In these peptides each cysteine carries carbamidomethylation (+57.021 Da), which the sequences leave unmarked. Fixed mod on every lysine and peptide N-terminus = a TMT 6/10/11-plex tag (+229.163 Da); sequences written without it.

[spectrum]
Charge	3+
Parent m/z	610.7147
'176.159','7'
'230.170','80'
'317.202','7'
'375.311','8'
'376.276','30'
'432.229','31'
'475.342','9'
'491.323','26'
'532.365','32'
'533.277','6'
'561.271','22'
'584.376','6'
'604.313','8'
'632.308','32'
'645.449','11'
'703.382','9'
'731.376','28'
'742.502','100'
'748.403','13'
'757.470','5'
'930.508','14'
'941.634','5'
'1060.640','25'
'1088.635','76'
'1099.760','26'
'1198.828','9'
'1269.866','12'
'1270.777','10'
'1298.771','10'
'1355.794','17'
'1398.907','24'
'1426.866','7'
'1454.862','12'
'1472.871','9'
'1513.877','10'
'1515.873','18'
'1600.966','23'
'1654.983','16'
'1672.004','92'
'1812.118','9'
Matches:
#1 SDEAVKPLGVK (confidence 0.99)
Mods: only the fixed ones
Chemical formula: C74[13C]12H147N16[15N]3O23
Calculated mass: 1829.1231 Da
Bonds covered: 10 of 10
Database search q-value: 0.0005
Residues the ladder does not order: none
Annotation: y1 376.276; y2 475.342; y3 532.365; y4 645.449; y5 742.502; y6 1099.760; y7 1198.828; y8 1269.866; y9 1398.907; y10++ 757.470; b1 317.202; b2 432.229; b3 561.271; b4 632.308; b5 731.376; b6 1088.635; b8 1298.771; b9 1355.794; b10 1454.862; a3 533.277; a4 604.313; a5 703.382; a6 1060.640; a8 1270.777; a10 1426.866; intact tag 230.170

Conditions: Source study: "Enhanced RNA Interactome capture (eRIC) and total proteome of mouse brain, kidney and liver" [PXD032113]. Species: Mus musculus. Experimental condition: strain: C57BL/6J; genotype: wild type. Peptides were produced with trypsin as the protease. The measurements were made on Orbitrap Fusion Lumos.